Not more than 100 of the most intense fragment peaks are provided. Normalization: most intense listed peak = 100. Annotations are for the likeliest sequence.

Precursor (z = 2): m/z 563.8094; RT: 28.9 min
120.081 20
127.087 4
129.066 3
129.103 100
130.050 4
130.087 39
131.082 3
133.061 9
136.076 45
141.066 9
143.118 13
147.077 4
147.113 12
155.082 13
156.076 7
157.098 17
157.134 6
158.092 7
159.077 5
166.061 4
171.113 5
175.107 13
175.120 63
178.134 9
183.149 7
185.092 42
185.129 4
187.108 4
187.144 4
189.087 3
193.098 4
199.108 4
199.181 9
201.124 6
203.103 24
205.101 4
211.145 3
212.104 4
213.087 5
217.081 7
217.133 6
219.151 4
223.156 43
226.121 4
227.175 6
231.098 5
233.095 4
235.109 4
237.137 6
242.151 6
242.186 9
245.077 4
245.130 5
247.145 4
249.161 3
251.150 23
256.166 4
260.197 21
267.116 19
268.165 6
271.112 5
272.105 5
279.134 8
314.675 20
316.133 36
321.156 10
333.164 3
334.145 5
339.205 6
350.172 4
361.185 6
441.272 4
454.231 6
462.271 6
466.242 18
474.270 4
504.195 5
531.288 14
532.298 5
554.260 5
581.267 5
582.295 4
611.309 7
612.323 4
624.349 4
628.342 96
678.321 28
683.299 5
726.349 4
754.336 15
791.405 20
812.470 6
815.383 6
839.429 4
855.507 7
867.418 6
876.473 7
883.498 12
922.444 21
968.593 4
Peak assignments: 260.197 y2 +KL | 876.473 y8 | 251.150 b2 +HI | 554.260 b5 +STD | 683.299 b6 +E | 754.336 b7 +A | 867.418 b8 +L | 242.186 y2-18 | 223.156 a2 | 839.429 a8
Candidate peptides:
- HISTDEALKL (0.50)

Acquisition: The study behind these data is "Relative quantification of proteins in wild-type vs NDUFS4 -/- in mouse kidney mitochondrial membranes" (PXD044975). Organism(s): Mus musculus. The study examines how loss of complex I subunit NDUFS4, in a mouse model of Leigh syndrome, affects complex I structure, assembly and function. This dataset gives label-free relative quantification of proteins in kidney mitochondrial membranes from wild-type and ndufs4 knockout littermates, with repeated injections of one sample per genotype. Proteolytic enzyme: trypsin. Spectra were recorded on Q Exactive HF using HCD fragmentation.